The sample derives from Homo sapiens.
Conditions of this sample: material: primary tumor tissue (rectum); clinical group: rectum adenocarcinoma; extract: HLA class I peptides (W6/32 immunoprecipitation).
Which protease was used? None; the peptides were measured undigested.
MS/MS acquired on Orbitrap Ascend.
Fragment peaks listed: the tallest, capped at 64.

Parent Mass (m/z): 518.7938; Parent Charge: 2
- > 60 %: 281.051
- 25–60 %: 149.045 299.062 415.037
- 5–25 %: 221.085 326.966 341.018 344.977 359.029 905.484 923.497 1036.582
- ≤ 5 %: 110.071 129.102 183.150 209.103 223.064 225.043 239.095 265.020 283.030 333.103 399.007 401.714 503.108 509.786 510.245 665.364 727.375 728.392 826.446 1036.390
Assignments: 110.071: immonium H; 183.150: a2; 509.786: precursor-H2O++; 727.375: y6; 826.446: y7; 905.484: b8; 923.497: y8; 1036.582: precursor
Top candidate: LPVKQDHSL
Confidence: fairly confident
Not ruled out: none close
Modified residues: none
Chemical formula: C46H77N13O14
Mass error: +1.7 ppm
Intensity explained: 14%
Protein's organism: Homo sapiens
Observed mass: 1035.573 Da
Residues whose order the peaks leave open: K4-S8